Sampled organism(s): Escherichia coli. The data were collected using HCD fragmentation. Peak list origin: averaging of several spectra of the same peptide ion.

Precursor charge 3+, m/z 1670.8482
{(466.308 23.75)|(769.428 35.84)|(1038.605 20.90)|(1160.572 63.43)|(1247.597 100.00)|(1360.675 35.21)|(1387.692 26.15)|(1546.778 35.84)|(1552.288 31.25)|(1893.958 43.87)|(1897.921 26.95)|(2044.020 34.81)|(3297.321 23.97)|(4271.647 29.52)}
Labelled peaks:
- 1160.572: y10
- 1247.597: y11 +S
- 1360.675: y12 +I
- 1546.778: y14 +SV
- 1897.921: y17 +STY
- 1552.288: y28^2
- 1893.958: y37^2
- 466.308: b5
- 1038.605: b10
- 2044.020: y18-NH3
Putative IDs:
1. LGVPVVC[Carbamidomethyl]TVIGEGGSGGALAIGVGDKVN[Deamidated]MLQYSTYSVISPEGC[Carbamidomethyl]ASILWK: weak, 60%
2. something unlisted: weak, 40%